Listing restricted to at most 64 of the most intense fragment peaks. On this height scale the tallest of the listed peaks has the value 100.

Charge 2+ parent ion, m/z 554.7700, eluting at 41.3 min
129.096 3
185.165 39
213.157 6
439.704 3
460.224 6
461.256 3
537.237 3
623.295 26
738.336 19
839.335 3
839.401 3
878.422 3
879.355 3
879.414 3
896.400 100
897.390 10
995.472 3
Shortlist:
#1 LVGTDYNGNR (confidence 90%)
Modifications: none; Elemental formula: C46H73N15O17; Share of listed intensity explained: 85%; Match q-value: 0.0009; Protein match: NADH dehydrogenase [ubiquinone] 1 alpha subcomplex subunit 12 (CHLRE_11g467767v5, Q6UP31); Species: Chlamydomonas reinhardtii; Precursor neutral mass: 1107.525 Da; Order not shown by the fragments: G3-T4, N7-R10
Fragment matches:
| m/z | ion |
|---|---|
| 896.400 | y8 |
| 185.165 | a2 |
| 623.295 | y5 |
| 738.336 | y6 |
| 213.157 | b2 |
| 460.224 | y4 |
| 879.355 | y8-NH3 |
| 995.472 | y9 |

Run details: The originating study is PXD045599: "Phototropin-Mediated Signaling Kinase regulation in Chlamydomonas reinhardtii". The sample is from Chlamydomonas reinhardtii. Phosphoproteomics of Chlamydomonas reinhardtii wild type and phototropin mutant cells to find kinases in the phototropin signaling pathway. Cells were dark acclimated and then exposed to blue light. The digesting enzyme was trypsin. Spectra were acquired on TripleTOF 5600.